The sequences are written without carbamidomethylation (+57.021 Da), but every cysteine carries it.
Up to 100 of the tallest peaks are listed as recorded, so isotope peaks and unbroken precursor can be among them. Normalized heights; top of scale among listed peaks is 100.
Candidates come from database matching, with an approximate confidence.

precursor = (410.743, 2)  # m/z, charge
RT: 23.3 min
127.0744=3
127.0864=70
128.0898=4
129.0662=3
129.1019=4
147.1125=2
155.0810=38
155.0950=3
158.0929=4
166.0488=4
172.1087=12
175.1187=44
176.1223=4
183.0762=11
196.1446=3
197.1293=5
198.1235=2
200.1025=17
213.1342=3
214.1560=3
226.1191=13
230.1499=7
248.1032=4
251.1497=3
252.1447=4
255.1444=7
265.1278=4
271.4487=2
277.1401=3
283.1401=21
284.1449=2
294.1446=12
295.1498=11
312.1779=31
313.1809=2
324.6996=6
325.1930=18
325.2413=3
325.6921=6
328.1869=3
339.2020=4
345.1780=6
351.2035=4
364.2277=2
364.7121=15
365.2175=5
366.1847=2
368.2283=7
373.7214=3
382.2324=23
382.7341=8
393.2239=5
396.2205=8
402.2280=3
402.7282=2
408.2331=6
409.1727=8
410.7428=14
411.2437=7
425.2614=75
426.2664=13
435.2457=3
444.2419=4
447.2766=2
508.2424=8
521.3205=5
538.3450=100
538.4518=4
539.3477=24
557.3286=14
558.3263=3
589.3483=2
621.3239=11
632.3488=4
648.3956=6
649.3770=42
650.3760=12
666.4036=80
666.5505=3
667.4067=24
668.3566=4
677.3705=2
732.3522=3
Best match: GPQILHR
Chance of being right: 99%
Lower-ranked matches: none
Modifications: none
Molecular formula: C36H61N13O9
Share of listed intensity explained: 75%
Bond coverage: 6 of 6
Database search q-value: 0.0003
Protein's organism: Homo sapiens
Precursor neutral mass: 819.471 Da
Labelled peaks: 127.0864 (a2) | 128.0898 (a2 M+1) | 155.0810 (b2) | 158.0929 (y1-NH3) | 175.1187 (y1) | 176.1223 (y1 M+1) | 198.1235 (int PQ-CO) | 226.1191 (int PQ) | 251.1497 (int LH) | 255.1444 (a3) | 265.1278 (b3-H2O) | 283.1401 (b3) | 284.1449 (b3 M+1) | 312.1779 (y2) | 313.1809 (y2 M+1) | 325.1930 (y5-NH3++) | 325.6921 (y5-NH3++ M+1) | 339.2020 (int PQI) | 368.2283 (a4) | 373.7214 (y6-NH3++) | 382.2324 (y6++) | 382.7341 (y6++ M+1) | 396.2205 (b4) | 402.2280 (prec-NH3++) | 402.7282 (prec-NH3++ M+1) | 408.2331 (y3-NH3) | 410.7428 (prec++) | 411.2437 (prec++ M+1) | 425.2614 (y3) | 426.2664 (y3 M+1) | 521.3205 (y4-NH3) | 538.3450 (y4) | 539.3477 (y4 M+1) | 589.3483 (int PQILH) | 649.3770 (y5-NH3) | 650.3760 (y5-NH3 M+1) | 666.4036 (y5) | 667.4067 (y5 M+1)

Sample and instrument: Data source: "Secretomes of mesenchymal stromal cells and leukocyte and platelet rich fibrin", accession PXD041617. The sample was sourced from Homo sapiens. Conditions of this sample: material: L-PRF conditioned medium; extract: conditioned medium, 3 kDa ultrafiltration. The digestion used trypsin. For these measurements the instrument was LTQ Orbitrap Elite and fragmentation was done by HCD.